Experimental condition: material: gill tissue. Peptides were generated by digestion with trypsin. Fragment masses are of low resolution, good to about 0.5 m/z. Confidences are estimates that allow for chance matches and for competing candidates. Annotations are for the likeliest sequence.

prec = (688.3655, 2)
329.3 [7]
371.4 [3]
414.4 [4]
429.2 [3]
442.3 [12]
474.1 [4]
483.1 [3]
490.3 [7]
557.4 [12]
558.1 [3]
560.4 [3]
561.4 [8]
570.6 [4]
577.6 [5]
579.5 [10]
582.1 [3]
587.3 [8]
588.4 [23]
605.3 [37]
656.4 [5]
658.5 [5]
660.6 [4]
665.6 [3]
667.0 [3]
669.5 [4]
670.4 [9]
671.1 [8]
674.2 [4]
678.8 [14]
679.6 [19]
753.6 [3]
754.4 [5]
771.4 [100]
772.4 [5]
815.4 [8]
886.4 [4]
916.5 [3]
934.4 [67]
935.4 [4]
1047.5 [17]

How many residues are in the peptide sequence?
Length: 12 residues.

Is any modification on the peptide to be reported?
No modifications to list.

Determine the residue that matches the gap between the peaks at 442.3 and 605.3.
Gap: 163.0 | Match: tyrosine (Y) | Residue mass: 163.1

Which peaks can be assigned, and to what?
b3 (329.3); a4 (414.4); b4 (442.3); y4 (490.3); y5 (561.4); y10-H2O(2+) (579.5); b5-H2O (587.3); b5-NH3 or y10(2+) (588.4); b5 (605.3); y6-H2O (656.4); precursor-H2O(2+) (679.6); y7-NH3 (754.4); y7 (771.4); y7 M+1 (772.4); b7 (815.4); b8 (886.4); y8-H2O (916.5); y8 (934.4); y8 M+1 (935.4); y9 (1047.5)

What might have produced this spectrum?
LSQIYPIADNNK
Probability: 0.99

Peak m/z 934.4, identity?
The ion y8 gives the peak at m/z 934.4; it corresponds to the last 8 residues (YPIADNNK), charge 1+.

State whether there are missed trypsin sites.
No site was missed.

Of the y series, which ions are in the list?
y4, y5, y7, y8 and y9.

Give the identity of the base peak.
m/z 771.4: y7, the last 7 residues (PIADNNK), charge 1+.